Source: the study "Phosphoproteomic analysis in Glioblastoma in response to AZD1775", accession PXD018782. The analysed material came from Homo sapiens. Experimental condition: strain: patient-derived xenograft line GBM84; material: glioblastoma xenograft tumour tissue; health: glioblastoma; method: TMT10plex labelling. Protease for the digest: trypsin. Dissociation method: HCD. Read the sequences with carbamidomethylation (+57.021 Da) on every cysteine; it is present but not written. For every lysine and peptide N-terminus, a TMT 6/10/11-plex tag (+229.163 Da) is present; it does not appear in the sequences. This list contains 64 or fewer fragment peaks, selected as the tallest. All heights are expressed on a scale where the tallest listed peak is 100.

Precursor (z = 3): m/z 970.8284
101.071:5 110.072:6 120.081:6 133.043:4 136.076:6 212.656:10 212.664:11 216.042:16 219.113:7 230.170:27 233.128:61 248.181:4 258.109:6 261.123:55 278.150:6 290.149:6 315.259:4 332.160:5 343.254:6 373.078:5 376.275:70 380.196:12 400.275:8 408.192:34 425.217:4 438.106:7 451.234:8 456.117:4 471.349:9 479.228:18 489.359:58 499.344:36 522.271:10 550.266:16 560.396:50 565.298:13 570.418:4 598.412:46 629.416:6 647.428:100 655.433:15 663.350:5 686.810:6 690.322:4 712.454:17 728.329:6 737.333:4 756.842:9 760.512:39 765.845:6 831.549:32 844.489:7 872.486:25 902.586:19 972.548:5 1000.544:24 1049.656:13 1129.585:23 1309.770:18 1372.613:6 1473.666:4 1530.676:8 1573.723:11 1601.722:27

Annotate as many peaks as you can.
101.071 is Q immonium, 120.081 is F immonium, 133.043 is C(cam) immonium, 136.076 is Y immonium, 216.042 is Y(ph) immonium, 219.113 is FA internal, 230.170 is whole tag, 233.128 is PY-28 internal, 258.109 is QE internal, 261.123 is PY internal, 290.149 is FAA internal, 315.259 is a(1), 332.160 is APY internal, 343.254 is b(1), 373.078 is EY[Phospho] internal, 376.275 is y(1), 400.275 is b(2), 408.192 is PYF internal, 471.349 is a(3), 479.228 is APYF internal, 489.359 is y(2), 499.344 is b(3), 550.266 is PYFAA internal, 560.396 is y(3), 570.418 is a(4), 598.412 is b(4), 629.416 is y(4)-18, 647.428 is y(4), 655.433 is b(5), 663.350 is PYFAAI internal, 712.454 is b(6), 760.512 is y(5), 831.549 is y(6), 844.489 is a(7), 872.486 is b(7), 902.586 is y(7), 972.548 is a(8), 1000.544 is b(8), 1049.656 is y(8), 1129.585 is b(9), 1309.770 is y(10), 1372.613 is b(10), 1473.666 is b(11), 1530.676 is b(12), 1573.723 is a(13), 1601.722 is b(13)

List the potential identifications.
IGVVGGCQEY[Phospho]TGAPYFAAISALK (0.90)

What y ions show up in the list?
y1, y2, y3, y4, y5, y6, y7, y8 and y10.

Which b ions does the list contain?
b1, b2, b3, b4, b5, b6, b7, b8, b9, b10, b11, b12 and b13.